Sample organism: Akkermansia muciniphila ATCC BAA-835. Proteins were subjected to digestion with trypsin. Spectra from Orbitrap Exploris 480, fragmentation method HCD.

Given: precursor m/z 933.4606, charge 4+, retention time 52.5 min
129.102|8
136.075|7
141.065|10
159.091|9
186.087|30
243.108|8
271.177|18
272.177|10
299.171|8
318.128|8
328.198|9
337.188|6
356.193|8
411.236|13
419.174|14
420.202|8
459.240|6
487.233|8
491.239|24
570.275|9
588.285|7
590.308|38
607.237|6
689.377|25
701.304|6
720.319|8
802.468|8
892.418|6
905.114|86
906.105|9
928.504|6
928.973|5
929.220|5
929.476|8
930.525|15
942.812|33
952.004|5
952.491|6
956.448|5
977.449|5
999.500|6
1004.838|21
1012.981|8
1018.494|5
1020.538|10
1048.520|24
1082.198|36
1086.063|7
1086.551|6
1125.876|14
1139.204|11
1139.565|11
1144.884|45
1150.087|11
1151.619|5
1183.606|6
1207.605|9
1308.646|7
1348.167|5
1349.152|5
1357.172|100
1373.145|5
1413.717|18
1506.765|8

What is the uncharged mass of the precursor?
The value is 3729.813 Da, the product of (m/z − 1.00728) and 4.

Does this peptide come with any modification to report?
Negative.

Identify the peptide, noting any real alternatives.
GGALGMTMWLPSDDKMHQLRSEMLDQLVVAMGGR
Posterior probability: 99%

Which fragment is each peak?
420.202 y4; 491.239 y5; 590.308 y6; 689.377 y7; 802.468 y8; 930.525 y9; 952.004 y17^2; 1020.538 y18^2; 1086.063 y19^2; 1150.087 y20^2; 1207.605 y21^2; 1308.646 y23^2; 1357.172 y24^2; 905.114 y24^3; 1413.717 y25^2; 942.812 y25^3; 1506.765 y26^2; 1004.838 y26^3; 1048.520 y27^3; 1082.198 y28^3; 1125.876 y29^3; 1144.884 y30^3; 186.087 b3; 299.171 b4; 356.193 b5; 487.233 b6; 588.285 b7; 1018.494 b10; 1348.167 y24-H2O^2; 570.275 b7-H2O; 701.304 b8-H2O; 271.177 a4; 328.198 a5; 459.240 a6; 318.128 int. MW; 419.174 int. TMW; 159.091 imm W

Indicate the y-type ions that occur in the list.
y4, y5, y6, y7, y8, y9, y17, y18, y19, y20, y21, y23, y24, y25, y26, y27, y28, y29 and y30.

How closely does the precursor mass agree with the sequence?
The expected m/z is 933.4553, making the error +5.7 ppm.

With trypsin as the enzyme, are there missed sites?
The sequence shows 2: after K15 and R20.

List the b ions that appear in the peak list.
b3, b4, b5, b6, b7 and b10.